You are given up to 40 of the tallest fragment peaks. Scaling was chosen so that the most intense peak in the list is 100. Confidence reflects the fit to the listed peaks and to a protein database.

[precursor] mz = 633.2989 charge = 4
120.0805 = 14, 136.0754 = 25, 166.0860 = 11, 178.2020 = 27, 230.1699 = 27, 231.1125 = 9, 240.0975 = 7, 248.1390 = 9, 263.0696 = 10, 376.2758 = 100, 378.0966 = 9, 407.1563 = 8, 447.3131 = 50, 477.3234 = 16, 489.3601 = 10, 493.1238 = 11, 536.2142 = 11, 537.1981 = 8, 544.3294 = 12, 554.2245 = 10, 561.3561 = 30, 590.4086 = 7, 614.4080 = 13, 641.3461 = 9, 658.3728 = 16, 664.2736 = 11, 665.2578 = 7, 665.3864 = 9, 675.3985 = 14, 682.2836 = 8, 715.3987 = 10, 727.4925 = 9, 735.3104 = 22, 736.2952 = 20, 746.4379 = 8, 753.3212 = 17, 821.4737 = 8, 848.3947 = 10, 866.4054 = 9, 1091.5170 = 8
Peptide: QFYDQALQQAVM[Oxidation]DDDANNAK[TMT6plex] (prob. 0.99)
Chemical formula: C104[13C]4H165N28[15N]O39S | Precursor mass error: +0.8 ppm | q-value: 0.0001 | Protein: CD81 antigen (Cd81, P35762) | Protein's organism: Mus musculus | Precursor neutral mass: 2529.166 Da
Matched peaks: 120.0805 imm F, 136.0754 imm Y, 230.1699 cleaved tag, 248.1390 a2, 263.0696 internal-M[Oxidation]D, 376.2758 y1, 378.0966 internal-M[Oxidation]DD, 407.1563 internal-YDQ, 447.3131 y2, 493.1238 internal-M[Oxidation]DDD, 536.2142 b4-H2O, 537.1981 b4-NH3, 544.3294 y3-NH3, 554.2245 b4, 561.3561 y3, 658.3728 y4-NH3, 664.2736 b5-H2O, 665.2578 b5-NH3, 675.3985 y4, 682.2836 b5, 735.3104 b6-H2O, 736.2952 b6-NH3, 746.4379 y5, 753.3212 b6, 848.3947 b7-H2O, 866.4054 b7, 1091.5170 y8

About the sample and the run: The analysed material came from Mus musculus. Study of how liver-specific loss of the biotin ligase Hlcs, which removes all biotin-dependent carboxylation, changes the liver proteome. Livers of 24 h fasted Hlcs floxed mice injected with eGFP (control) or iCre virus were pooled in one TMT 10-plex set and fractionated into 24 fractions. Enzyme: trypsin. Spectra were recorded on Orbitrap Fusion Lumos using HCD fragmentation.